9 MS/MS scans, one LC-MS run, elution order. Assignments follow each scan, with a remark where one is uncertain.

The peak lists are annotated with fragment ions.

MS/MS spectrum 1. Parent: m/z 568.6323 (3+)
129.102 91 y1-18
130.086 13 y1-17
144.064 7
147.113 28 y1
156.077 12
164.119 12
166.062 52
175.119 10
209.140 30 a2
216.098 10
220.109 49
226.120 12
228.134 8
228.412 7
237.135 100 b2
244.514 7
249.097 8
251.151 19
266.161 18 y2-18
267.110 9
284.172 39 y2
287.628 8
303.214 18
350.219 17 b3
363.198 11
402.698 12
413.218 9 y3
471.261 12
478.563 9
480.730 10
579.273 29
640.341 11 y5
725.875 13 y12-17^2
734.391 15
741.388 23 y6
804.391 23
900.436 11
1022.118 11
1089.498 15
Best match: VHLDKNQQTNIEHK (0.99)
Residues whose order the peaks leave open: V1-H2, D4-Q8, N10-I11
Apparently also in the isolation window: TKFTHGNNPQSETSR, 3+, precursor 568.61. Ions: 175.119 = y1, 363.198 = y3, 579.273 = y5, 900.436 = b8, 1089.498 = y10

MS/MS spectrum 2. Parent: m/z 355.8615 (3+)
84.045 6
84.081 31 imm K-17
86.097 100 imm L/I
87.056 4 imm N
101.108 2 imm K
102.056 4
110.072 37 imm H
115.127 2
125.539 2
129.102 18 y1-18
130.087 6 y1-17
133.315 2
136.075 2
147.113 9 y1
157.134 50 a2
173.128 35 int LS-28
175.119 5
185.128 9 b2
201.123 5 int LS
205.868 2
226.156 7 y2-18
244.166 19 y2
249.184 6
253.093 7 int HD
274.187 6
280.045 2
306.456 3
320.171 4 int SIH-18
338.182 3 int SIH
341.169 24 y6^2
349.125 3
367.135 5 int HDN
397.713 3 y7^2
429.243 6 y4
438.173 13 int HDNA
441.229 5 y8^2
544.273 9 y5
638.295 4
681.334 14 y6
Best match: ALSIHDNAPK (0.99)
Residues whose order the peaks leave open: A1-L2, N7-A8

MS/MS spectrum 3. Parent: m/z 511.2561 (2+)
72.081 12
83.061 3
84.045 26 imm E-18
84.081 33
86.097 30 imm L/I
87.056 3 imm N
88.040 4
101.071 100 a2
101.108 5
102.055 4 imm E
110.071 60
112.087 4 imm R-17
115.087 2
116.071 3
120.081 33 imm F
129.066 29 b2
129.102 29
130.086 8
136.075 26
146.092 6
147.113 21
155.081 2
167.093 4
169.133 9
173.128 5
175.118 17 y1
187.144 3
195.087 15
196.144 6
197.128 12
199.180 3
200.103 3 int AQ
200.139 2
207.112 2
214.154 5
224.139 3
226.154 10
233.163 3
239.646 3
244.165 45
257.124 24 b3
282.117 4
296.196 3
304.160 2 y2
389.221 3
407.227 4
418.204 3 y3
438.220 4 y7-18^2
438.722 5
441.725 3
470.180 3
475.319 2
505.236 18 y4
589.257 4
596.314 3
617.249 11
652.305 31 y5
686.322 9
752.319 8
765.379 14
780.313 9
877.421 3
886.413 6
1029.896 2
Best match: GAQIFSNER (0.99)
Residues whose order the peaks leave open: G1-A2
Apparently also in the isolation window: HGSMGFYPK, 2+, precursor 512.24. Ions: 147.113 = y1, 195.087 = b2, 244.165 = y2, 282.117 = b3, 407.227 = y3, 470.180 = b5, 617.249 = b6, 780.313 = b7, 886.413 = y8

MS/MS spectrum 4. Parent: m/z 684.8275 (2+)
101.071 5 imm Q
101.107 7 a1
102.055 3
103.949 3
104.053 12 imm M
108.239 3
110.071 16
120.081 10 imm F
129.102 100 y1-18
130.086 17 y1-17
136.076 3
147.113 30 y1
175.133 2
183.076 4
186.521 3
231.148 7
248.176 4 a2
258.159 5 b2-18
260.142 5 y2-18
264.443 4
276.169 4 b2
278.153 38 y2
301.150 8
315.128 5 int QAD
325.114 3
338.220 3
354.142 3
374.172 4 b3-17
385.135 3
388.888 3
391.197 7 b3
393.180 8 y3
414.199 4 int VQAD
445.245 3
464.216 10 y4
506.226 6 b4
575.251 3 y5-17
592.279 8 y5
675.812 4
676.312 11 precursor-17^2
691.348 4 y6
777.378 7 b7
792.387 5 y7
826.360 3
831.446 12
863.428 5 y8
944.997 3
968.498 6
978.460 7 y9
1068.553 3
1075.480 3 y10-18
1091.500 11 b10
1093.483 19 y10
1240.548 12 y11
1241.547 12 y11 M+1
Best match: KFDDATVQADMK (0.99)
Residues whose order the peaks leave open: none

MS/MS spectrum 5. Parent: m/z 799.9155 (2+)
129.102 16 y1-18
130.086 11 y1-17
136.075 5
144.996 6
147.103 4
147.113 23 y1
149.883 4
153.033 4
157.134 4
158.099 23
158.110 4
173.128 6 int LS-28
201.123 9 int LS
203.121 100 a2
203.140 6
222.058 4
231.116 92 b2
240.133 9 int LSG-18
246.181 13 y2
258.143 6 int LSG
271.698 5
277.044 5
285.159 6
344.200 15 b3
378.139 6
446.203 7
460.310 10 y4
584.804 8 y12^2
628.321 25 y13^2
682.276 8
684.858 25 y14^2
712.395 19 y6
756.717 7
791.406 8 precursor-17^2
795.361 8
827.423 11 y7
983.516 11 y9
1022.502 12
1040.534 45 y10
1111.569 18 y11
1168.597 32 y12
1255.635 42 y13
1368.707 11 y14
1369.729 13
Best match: MVLSGAGGVDHDTLVK (0.99)
Residues whose order the peaks leave open: M1-V2, G8-V9, H11-D12, T13-L14

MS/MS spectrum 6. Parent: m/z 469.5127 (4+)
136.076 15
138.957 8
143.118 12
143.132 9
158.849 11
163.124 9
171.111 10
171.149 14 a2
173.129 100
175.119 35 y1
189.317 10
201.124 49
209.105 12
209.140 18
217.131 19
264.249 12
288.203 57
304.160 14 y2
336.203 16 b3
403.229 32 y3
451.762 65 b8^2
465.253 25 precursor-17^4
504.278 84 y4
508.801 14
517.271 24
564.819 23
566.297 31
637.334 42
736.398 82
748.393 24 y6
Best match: VVHVDRPVPQPFTVER (0.90)
Residues whose order the peaks leave open: V1-H3, V4-V8, P9-Q10, P11-F12

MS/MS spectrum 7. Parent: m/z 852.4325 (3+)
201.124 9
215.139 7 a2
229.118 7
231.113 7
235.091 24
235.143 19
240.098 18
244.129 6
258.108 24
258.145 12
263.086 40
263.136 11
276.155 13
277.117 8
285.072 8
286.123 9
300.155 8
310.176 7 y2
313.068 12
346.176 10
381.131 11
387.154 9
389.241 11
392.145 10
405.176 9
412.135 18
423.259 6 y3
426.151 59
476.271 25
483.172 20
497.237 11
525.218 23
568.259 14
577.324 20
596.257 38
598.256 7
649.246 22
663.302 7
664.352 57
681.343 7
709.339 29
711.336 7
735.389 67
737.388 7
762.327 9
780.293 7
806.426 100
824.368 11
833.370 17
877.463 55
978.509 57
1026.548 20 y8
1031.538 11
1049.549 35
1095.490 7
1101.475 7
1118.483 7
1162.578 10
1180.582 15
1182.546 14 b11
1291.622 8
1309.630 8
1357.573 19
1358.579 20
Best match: EIYEHGPVEGAFTVFDDLILYK (0.60); or none of these (0.40)

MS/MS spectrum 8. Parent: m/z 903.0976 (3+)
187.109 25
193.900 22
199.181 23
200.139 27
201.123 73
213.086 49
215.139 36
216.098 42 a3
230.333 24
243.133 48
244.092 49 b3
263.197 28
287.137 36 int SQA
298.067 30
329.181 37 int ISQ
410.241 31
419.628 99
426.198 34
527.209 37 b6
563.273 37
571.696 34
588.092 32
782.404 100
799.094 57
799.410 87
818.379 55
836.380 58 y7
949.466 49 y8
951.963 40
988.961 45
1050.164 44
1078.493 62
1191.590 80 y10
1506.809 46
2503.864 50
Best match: GGEPDAFENSISQALLELEMNSDLK (0.90)
Residues whose order the peaks leave open: G1-E3, P4-A6, F7-L15, L16-E17, E19-K25

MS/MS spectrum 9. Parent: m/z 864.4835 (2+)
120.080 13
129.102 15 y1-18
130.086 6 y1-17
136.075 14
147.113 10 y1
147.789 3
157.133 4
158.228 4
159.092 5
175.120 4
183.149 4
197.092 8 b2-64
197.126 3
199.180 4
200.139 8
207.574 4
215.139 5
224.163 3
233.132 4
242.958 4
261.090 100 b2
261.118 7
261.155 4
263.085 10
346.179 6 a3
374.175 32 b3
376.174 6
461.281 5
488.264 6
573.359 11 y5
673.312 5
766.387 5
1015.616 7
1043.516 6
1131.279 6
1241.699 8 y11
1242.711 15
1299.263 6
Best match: [Acetyl]-AM[Oxidation]LLNNDILVLEALK (0.90)
Residues whose order the peaks leave open: A1-M2, N5-V10, L11-L14

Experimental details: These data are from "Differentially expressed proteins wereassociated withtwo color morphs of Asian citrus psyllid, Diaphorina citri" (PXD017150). Sample origin: Diaphorina citri. The proteins had been digested by trypsin. The data come from Q Exactive.